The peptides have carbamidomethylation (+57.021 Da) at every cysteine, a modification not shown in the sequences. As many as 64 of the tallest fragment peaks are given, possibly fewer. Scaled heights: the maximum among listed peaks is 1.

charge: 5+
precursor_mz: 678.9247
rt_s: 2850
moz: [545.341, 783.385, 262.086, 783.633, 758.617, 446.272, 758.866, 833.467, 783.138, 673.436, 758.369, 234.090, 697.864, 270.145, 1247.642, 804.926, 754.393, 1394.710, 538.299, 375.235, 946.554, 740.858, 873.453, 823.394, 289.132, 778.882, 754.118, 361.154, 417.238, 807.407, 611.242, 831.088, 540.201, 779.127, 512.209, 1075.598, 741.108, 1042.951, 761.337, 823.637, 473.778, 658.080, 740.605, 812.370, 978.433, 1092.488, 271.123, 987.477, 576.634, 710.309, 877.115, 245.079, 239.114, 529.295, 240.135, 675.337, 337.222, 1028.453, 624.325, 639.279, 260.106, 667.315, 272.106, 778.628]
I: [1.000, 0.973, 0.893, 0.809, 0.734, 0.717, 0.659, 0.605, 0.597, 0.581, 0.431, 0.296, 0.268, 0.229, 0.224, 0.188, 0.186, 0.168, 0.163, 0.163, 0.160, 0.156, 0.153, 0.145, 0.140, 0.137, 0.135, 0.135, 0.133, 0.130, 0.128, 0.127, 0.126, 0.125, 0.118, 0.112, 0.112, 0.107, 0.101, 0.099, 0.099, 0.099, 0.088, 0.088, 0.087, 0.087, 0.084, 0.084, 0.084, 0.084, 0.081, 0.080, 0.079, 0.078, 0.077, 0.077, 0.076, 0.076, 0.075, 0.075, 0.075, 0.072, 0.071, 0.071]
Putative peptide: TCVADESHAGCEKSLHTLFGDELCKVASLR - almost certain, 99%
Chemical formula: C141H228N42O49S3
Calculated mass: 3389.5802 Da
Error: +2.0 ppm
Share of listed intensity explained: 49%
Cleavages seen: 15 of 29
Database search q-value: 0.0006
Protein match: Albumin (ALB, P02769)
Protein positions: 76-105
Precursor neutral mass: 3389.587 Da
Peak identities:
- y3, 375.235
- y4, 446.272
- y5, 545.341
- y6, 673.436
- y6++, 337.222
- y7, 833.467
- y7++, 417.238
- y8, 946.554
- y8++, 473.778
- y9, 1075.598
- y9++, 538.299
- y11, 1247.642
- y11++, 624.325
- y12, 1394.710
- y12++, 697.864
- y14++, 804.926
- y15++, 873.453
- y21+++, 807.407
- y22+++, 831.088
- b2, 262.086
- b3, 361.154
- y9-H2O++, 529.295
- b20-NH3++, 1092.488
- a2, 234.090
- int. HT, 239.114
- int. DE, 245.079
- int. CV, 260.106
- int. CK, 289.132

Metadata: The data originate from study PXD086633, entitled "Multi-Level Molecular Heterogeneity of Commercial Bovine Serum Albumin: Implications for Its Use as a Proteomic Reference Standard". The sample under study is from Bos taurus. Conditions of this sample: material: commercial serum albumin preparation; commercial source: Sigma-Aldrich; extract: reduced, carbamidomethylated, trypsin digest. Digest: trypsin. Fragmentation was carried out by HCD, with Q Exactive as the instrument.